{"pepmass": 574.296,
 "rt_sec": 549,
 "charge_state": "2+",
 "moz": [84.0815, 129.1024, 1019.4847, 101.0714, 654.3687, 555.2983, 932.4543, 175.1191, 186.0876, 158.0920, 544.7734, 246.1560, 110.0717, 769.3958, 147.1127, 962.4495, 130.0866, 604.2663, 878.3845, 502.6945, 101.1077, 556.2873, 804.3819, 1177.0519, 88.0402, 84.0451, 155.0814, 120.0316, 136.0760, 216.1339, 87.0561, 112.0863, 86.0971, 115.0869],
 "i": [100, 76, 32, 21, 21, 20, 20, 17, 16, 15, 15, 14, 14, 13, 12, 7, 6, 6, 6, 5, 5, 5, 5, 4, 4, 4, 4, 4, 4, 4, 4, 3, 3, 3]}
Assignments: imm(K-NH3) 84.0815; imm(D) 88.0402; a1 101.1077; imm(H) 110.0717; imm(R-NH3) 112.0863; imm(Y) 136.0760; y1-NH3 158.0920; y1 175.1191; b2 216.1339; y5 555.2983; y6 654.3687; y7 769.3958; y8 932.4543; y9 1019.4847
Peptide: KSYDVGSHVR, secure, 99%
PTMs: none | Theoretical neutral mass: 1146.5782 Da | Matched intensity: 55% | Cleavages seen: 6 of 9 | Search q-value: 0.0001 | From protein: PilZ domain-containing protein (MXAN_4567, Q1D3N8) | Taxon: Myxococcus xanthus | Observed mass: 1146.577 Da | Residues whose order the peaks leave open: G6-V9

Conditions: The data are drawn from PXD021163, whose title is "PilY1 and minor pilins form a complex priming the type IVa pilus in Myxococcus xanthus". The origin of the sample is Myxococcus xanthus DK 1622. The sample: strain: DK1622 derivative. Protein cleavage by trypsin. The spectra were recorded on Q Exactive.